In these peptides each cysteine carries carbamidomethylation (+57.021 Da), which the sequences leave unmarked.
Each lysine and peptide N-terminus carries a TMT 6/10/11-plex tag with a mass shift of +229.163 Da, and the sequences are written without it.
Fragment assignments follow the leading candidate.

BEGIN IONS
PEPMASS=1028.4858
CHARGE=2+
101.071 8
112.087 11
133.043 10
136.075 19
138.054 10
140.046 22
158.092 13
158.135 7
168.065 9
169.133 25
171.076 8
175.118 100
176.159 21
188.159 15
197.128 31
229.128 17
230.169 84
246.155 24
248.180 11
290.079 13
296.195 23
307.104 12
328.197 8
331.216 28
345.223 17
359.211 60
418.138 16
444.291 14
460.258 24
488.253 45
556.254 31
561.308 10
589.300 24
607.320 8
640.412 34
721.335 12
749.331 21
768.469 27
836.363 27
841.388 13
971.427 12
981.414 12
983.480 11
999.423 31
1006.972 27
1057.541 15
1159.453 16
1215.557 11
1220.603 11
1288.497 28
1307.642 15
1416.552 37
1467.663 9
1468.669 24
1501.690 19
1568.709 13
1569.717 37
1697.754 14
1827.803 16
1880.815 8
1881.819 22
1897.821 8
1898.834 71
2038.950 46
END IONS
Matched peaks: Imm-Q at 101.07, Imm-R-NH3 at 112.09, Imm-C(cam) at 133.04, Imm-Y at 136.08, y1-NH3 at 158.09, PV-CO internal at 169.13, y1 at 175.12, PV internal at 197.13, y2-NH3 at 229.13, intact tag at 230.17, y2 at 246.16, CE internal at 290.08, PVV internal at 296.20, y3-NH3 at 328.20, a1 at 331.22, y3 at 345.22, b1 at 359.21, CEQ internal at 418.14, y4 at 444.29, a2 at 460.26, b2 at 488.25, a3 at 561.31, b3 at 589.30, y6 at 640.41, a4 at 721.34, b4 at 749.33, y7 at 768.47, b5 at 836.36, a6 at 971.43, b6-H2O at 981.41, b6 at 999.42, y9 at 1057.54, b7 at 1159.45, y10 at 1220.60, b8 at 1288.50, y11 at 1307.64, b9 at 1416.55, y12 at 1467.66, y13 at 1568.71, y14 at 1697.75
Candidate: EETCSYCEQPVVVAR, probability 0.99
Modified residues: only the fixed ones
Calculated monoisotopic mass: 2054.9604 Da
Precursor mass error: -1.6 ppm
Explained intensity: 67%
Bond coverage: 13 of 14
Protein's organism: Nematostella vectensis
Precursor neutral mass: 2054.957 Da
Residues whose order the peaks leave open: P10-V11

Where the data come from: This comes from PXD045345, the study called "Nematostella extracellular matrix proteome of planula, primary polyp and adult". The sample was taken from Nematostella vectensis. Experimental condition: material: decellularized mesoglea (extracellular matrix). The protease used was trypsin. These spectra were measured on Q Exactive.